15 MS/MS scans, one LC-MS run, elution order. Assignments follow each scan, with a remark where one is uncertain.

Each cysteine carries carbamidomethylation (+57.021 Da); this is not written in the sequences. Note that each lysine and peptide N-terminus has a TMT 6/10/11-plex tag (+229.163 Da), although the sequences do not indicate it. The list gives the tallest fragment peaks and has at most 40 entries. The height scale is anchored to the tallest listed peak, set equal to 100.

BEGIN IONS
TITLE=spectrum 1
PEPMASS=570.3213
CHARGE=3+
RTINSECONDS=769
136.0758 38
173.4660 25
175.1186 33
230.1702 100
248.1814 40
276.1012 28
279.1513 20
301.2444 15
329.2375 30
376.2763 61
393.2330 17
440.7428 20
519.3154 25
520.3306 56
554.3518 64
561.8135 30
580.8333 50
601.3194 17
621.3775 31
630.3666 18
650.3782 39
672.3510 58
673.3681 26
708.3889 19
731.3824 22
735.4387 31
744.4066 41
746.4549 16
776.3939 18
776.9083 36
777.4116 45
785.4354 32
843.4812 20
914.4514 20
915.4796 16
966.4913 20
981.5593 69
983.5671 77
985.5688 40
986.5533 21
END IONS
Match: GAQN[Deamidated]ALTTTTGSK
Confidence: high, 90%
Other candidates: GAQ[Deamidated]NALTTTTGSK - very low, 10%
Ion assignments for the leading candidate: 230.1702 = tag ion; 376.2763 = y1; 520.3306 = y3; 601.3194 = b4; 621.3775 = y4; 672.3510 = b5; 785.4354 = b6

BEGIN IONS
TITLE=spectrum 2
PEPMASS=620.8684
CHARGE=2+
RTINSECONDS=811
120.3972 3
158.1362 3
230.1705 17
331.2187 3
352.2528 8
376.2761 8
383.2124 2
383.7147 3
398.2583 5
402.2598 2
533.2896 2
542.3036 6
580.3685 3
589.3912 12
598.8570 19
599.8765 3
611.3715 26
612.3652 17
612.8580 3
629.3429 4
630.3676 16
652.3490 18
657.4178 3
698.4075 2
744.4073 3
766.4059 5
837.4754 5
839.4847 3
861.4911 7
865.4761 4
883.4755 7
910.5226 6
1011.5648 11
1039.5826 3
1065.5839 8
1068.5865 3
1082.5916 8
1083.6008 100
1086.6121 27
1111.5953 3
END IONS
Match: TAIDNVK, carrying a sodium ion in place of a proton (+21.982 Da) at an undetermined site
Confidence: high, 90%
Ion assignments: 230.1705 = tag ion; 331.2187 = b1; 376.2761 = y1; 402.2598 = b2; 589.3912 = y3; 612.3652 = parent-NH3 2+; 652.3490 = b4; 766.4059 = b5; 837.4754 = a6; 839.4847 = y5; 865.4761 = b6; 910.5226 = y6

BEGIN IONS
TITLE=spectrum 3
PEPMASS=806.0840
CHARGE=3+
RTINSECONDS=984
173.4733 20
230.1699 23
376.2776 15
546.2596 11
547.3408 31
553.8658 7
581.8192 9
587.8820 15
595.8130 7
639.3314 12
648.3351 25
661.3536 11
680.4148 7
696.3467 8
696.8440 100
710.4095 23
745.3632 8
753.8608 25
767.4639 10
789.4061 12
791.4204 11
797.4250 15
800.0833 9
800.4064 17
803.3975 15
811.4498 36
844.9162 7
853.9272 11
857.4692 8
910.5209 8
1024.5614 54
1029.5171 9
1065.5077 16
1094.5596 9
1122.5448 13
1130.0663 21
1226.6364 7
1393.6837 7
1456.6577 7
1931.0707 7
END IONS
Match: EYRPVCGVSN[Deamidated]NVTYGNK
Confidence: high, 85%
Other candidates: EYRPVCGVSNN[Deamidated]VTYGNK - very low, 10%
Ion assignments for the leading candidate: 230.1699 = tag ion; 376.2776 = y1; 547.3408 = y3; 595.8130 = b8 2+; 639.3314 = b9 2+; 661.3536 = b3-NH3; 696.8440 = b10 2+; 710.4095 = y4; 745.3632 = b11-NH3 2+; 753.8608 = b11 2+; 800.0833 = parent-H2O 3+; 800.4064 = parent-NH3 3+; 803.3975 = b12 2+; 811.4498 = y5; 844.9162 = b13-H2O 2+; 853.9272 = b13 2+; 857.4692 = b5-NH3; 910.5209 = y6; 1024.5614 = y7; 1029.5171 = y16 2+; 1226.6364 = y9

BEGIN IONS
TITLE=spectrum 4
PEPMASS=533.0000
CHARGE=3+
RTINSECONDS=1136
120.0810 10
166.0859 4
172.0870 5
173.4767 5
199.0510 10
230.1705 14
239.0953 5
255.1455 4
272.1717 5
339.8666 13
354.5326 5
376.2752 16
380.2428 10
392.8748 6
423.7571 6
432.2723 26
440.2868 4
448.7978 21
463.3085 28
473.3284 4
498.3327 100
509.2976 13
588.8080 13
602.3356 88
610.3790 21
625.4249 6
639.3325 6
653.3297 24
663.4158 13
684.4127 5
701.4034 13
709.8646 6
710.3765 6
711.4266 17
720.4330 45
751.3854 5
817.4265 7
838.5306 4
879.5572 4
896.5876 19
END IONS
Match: GVTDVPGLKPR
Confidence: low, 60%
Ion assignments: 230.1705 = tag ion; 255.1455 = y2-NH3; 272.1717 = y2; 440.2868 = y6-NH3 2+; 448.7978 = y6 2+; 498.3327 = y7 2+; 602.3356 = b4; 625.4249 = PGLK internal; 663.4158 = b9 2+; 701.4034 = b5; 879.5572 = y6-NH3; 896.5876 = y6

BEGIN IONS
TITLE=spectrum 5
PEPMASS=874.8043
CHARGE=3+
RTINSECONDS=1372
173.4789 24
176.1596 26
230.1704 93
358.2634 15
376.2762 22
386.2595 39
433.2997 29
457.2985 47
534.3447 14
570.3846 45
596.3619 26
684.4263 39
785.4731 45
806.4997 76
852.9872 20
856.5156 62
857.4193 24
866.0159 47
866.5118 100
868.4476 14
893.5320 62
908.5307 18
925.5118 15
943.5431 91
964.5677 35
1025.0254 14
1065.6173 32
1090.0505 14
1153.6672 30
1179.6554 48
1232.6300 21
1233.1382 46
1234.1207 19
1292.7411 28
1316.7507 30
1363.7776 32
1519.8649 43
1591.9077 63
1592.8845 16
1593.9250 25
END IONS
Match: NVMGPSAPFTNRPDYVAAQK isolated at M+1
Confidence: low, 40%
Ion assignments: 230.1704 = tag ion; 358.2634 = y1-H2O; 376.2762 = y1; 857.4193 = b14 2+; 868.4476 = b7-H2O; 908.5307 = y6; 1090.0505 = y18 2+

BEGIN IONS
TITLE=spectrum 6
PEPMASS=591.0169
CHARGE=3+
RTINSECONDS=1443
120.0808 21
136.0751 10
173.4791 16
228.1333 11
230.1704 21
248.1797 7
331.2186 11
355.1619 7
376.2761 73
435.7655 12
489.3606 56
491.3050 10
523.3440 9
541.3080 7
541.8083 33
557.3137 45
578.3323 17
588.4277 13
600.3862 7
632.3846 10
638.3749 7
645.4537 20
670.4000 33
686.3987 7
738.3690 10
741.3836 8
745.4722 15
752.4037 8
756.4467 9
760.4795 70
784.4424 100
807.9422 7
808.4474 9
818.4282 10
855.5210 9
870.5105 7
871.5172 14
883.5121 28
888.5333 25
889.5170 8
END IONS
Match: TPELNVQN[Deamidated]GVLK
Confidence: very high, 99%
Ion assignments: 228.1333 = LN internal; 230.1704 = tag ion; 331.2186 = b1; 376.2761 = y1; 489.3606 = y2; 557.3137 = b3; 588.4277 = y3; 645.4537 = y4; 670.4000 = b4; 756.4467 = a5; 760.4795 = y5; 784.4424 = b5; 855.5210 = a6; 871.5172 = y6-NH3; 883.5121 = b6; 888.5333 = y6

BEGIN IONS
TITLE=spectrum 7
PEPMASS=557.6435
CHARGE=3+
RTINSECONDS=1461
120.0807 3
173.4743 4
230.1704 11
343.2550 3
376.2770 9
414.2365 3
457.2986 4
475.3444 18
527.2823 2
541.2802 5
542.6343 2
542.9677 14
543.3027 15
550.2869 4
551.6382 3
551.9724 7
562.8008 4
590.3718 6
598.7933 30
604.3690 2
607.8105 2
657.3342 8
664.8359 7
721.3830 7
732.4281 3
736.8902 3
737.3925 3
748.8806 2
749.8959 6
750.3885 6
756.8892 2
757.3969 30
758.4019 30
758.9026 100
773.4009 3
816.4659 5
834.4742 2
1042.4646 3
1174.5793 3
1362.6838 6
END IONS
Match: LNFQTPEDVK, carrying a sodium ion in place of a proton (+21.982 Da) at an undetermined site
Confidence: high, 90%
Ion assignments: 120.0807 = immonium F; 230.1704 = tag ion; 343.2550 = b1; 376.2770 = y1; 457.2986 = b2; 475.3444 = y2; 551.6382 = parent-H2O 3+; 551.9724 = parent-NH3 3+; 590.3718 = y3; 604.3690 = b3; 607.8105 = y8 2+; 664.8359 = y9 2+; 732.4281 = b4

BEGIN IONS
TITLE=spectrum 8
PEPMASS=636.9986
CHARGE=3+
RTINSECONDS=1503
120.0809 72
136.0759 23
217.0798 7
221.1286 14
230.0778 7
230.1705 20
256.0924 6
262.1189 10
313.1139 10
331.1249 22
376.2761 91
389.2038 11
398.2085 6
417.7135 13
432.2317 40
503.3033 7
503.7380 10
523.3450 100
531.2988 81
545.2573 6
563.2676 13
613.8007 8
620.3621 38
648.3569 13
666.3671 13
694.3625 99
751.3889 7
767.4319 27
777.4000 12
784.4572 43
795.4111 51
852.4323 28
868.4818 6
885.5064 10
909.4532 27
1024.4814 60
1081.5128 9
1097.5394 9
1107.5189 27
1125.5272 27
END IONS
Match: SDVYTGGDTFNFK
Confidence: very high, 99%
Ion assignments: 120.0809 = immonium F; 136.0759 = immonium Y; 230.0778 = GGD internal; 230.1705 = tag ion; 262.1189 = FN internal; 331.1249 = TGGD internal; 376.2761 = y1; 432.2317 = b2; 503.3033 = a3; 523.3450 = y2; 531.2988 = b3; 620.3621 = y3-NH3; 666.3671 = a4; 694.3625 = b4; 767.4319 = y4-NH3; 777.4000 = b5-H2O; 784.4572 = y4; 795.4111 = b5; 852.4323 = b6; 868.4818 = y5-NH3; 885.5064 = y5; 909.4532 = b7; 1024.4814 = b8; 1097.5394 = y8-NH3; 1107.5189 = b9-H2O; 1125.5272 = b9

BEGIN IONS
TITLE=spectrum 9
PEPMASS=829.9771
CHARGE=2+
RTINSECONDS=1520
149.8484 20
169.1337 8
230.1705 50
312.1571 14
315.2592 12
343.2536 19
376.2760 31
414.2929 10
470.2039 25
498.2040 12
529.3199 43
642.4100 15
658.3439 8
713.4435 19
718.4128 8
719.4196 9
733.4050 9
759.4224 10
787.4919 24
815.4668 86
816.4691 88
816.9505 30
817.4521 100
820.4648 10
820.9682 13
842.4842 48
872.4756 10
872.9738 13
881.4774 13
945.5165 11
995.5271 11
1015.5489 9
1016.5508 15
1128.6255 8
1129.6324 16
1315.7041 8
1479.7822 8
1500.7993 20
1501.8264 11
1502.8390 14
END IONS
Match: LADIAEPPNMK isolated at M+2
Confidence: very high, 99%
Ion assignments: 230.1705 = tag ion; 315.2592 = a1; 343.2536 = b1; 376.2760 = y1; 414.2929 = b2; 529.3199 = b3; 642.4100 = b4; 713.4435 = b5; 718.4128 = y4; 719.4196 = y4 M+1; 815.4668 = y5; 816.4691 = y5 M+1; 820.4648 = parent-NH3 2+; 820.9682 = parent-NH3 2+ M+1; 842.4842 = b6; 1015.5489 = y7; 1016.5508 = y7 M+1; 1128.6255 = y8; 1129.6324 = y8 M+1

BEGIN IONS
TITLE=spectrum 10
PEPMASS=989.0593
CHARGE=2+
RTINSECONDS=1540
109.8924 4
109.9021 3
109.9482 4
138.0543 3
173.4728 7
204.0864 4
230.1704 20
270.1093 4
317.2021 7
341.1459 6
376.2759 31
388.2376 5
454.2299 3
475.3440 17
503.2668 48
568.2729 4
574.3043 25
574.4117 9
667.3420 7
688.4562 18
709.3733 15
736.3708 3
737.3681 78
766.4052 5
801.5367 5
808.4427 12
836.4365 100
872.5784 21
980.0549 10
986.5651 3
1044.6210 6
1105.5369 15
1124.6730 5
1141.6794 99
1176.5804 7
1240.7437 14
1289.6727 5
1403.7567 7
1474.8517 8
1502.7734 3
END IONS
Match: SADAYVPGDAINVVK
Confidence: very high, 99%
Ion assignments: 230.1704 = tag ion; 270.1093 = PGD internal; 317.2021 = b1; 341.1459 = PGDA internal; 376.2759 = y1; 388.2376 = b2; 454.2299 = PGDAI internal; 475.3440 = y2; 503.2668 = b3; 568.2729 = PGDAIN internal; 574.3043 = b4; 574.4117 = y3; 688.4562 = y4; 709.3733 = a5; 737.3681 = b5; 801.5367 = y5; 808.4427 = a6; 836.4365 = b6; 872.5784 = y6; 980.0549 = parent-H2O 2+; 1044.6210 = y8; 1105.5369 = b9; 1141.6794 = y9; 1176.5804 = b10; 1240.7437 = y10; 1474.8517 = y12; 1502.7734 = b13

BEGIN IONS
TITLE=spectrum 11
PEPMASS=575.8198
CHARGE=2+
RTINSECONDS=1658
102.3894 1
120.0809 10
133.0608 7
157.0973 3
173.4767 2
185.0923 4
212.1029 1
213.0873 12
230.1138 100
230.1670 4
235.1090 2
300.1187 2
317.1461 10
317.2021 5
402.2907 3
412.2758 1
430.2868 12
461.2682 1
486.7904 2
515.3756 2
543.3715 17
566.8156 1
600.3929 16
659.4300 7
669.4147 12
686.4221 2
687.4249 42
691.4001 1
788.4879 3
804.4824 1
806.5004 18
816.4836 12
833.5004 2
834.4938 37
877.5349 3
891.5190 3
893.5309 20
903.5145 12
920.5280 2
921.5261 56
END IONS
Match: SLLGSFSPN
Confidence: very high, 99%
Ion assignments: 120.0809 = immonium F; 133.0608 = y1; 157.0973 = SP-CO internal; 185.0923 = SP internal; 212.1029 = y2-H2O; 213.0873 = y2-NH3; 230.1138 = y2; 235.1090 = SF internal; 300.1187 = y3-NH3; 317.1461 = y3; 317.2021 = b1; 402.2907 = a2; 412.2758 = b2-H2O; 430.2868 = b2; 515.3756 = a3; 543.3715 = b3; 566.8156 = parent-H2O 2+; 600.3929 = b4; 659.4300 = a5; 669.4147 = b5-H2O; 687.4249 = b5; 806.5004 = a6; 816.4836 = b6-H2O; 834.4938 = b6; 893.5309 = a7; 903.5145 = b7-H2O; 921.5261 = b7

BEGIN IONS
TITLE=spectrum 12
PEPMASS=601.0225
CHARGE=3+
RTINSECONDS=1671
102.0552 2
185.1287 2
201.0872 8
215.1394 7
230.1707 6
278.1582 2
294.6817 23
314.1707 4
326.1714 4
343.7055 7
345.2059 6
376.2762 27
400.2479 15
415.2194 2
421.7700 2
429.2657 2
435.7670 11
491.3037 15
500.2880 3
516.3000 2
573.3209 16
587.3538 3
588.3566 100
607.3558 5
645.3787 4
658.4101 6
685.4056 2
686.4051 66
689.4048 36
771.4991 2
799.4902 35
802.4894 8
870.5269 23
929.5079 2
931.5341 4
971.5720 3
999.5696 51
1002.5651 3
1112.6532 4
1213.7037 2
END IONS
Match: AQSGLLAEITPDK
Confidence: very high, 99%
Ion assignments: 102.0552 = immonium E; 185.1287 = LA internal; 201.0872 = AE internal; 215.1394 = IT internal; 230.1707 = tag ion; 294.6817 = y3 2+; 314.1707 = LAE internal; 345.2059 = y4 2+; 376.2762 = y1; 415.2194 = AEIT internal; 429.2657 = b2; 491.3037 = y2; 516.3000 = b3; 573.3209 = b4; 588.3566 = y3; 658.4101 = a5; 686.4051 = b5; 689.4048 = y4; 771.4991 = a6; 799.4902 = b6; 802.4894 = y5; 870.5269 = b7; 931.5341 = y6; 971.5720 = a8; 999.5696 = b8; 1002.5651 = y7; 1112.6532 = b9; 1213.7037 = b10

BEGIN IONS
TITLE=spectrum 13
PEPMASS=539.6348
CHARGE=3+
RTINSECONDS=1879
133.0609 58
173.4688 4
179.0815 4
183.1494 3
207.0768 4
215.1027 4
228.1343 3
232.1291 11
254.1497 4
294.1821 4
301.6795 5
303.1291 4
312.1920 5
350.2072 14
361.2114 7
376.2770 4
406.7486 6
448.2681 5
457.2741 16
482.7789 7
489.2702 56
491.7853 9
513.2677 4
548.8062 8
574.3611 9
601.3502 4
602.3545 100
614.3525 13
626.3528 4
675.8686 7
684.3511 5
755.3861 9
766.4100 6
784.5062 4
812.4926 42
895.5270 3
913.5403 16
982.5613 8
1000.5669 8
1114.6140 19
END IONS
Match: MQLPLTSNLGTVN
Confidence: very high, 99%
Ion assignments: 133.0609 = y1; 215.1027 = y2-NH3; 228.1343 = NL internal; 232.1291 = y2; 294.1821 = PLT-H2O internal; 303.1291 = TSN internal; 312.1920 = PLT internal; 361.2114 = b1; 489.2702 = b2; 513.2677 = PLTSN internal; 574.3611 = a3; 602.3545 = b3; 626.3528 = PLTSNL internal; 812.4926 = b5; 895.5270 = b6-H2O; 913.5403 = b6; 982.5613 = b7-H2O; 1000.5669 = b7; 1114.6140 = b8

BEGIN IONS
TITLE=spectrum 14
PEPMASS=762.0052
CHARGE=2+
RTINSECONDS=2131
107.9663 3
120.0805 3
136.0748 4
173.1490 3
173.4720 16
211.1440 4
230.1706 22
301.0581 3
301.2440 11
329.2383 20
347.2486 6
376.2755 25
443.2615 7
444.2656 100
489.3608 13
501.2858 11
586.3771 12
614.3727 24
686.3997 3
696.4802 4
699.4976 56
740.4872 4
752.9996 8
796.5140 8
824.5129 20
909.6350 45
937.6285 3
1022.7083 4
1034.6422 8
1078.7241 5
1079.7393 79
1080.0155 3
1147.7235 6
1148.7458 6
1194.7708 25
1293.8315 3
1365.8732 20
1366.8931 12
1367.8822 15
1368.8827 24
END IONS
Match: VN[Deamidated]GLPLPLLK
Confidence: very high, 99%
Ion assignments: 211.1440 = LP internal; 230.1706 = tag ion; 301.2440 = a1; 329.2383 = b1; 376.2755 = y1; 444.2656 = b2; 489.3608 = y2; 501.2858 = b3; 586.3771 = a4; 614.3727 = b4; 699.4976 = y4; 752.9996 = parent-H2O 2+; 796.5140 = a6; 824.5129 = b6; 909.6350 = y6; 1022.7083 = y7; 1034.6422 = b8; 1079.7393 = y8; 1147.7235 = b9; 1194.7708 = y9

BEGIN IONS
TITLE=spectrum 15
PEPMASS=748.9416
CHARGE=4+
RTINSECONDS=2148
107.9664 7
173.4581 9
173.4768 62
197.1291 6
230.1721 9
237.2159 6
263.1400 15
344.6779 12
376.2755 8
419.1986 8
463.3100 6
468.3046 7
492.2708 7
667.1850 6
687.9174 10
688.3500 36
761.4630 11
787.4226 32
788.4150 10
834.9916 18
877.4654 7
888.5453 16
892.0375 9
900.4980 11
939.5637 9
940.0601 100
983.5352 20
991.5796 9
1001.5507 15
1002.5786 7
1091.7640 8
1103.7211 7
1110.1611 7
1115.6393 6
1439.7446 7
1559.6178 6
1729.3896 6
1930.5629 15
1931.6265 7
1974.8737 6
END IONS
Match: AGTNN[Deamidated]VLTLPIFFKEPTQVSK
Confidence: moderate, 70%
Other candidates: AGTN[Deamidated]NVLTLPIFFKEPTQVSK - very low, 25%
Ion assignments for the leading candidate: 230.1721 = tag ion; 376.2755 = y1; 463.3100 = y2; 687.9174 = y8 2+; 688.3500 = b5; 761.4630 = y9 2+; 787.4226 = b6; 834.9916 = y10 2+; 888.5453 = y6; 900.4980 = b7; 940.0601 = y12 2+; 983.5352 = b8-H2O; 991.5796 = PIFFKE internal; 1001.5507 = b8

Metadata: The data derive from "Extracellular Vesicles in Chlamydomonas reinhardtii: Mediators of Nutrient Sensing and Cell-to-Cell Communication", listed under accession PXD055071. The sample was taken from Chlamydomonas reinhardtii. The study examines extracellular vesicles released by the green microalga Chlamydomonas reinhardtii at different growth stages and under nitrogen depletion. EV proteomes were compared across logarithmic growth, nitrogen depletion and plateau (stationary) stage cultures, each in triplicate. Digested with trypsin. Instrument: Orbitrap Fusion; fragmentation: HCD.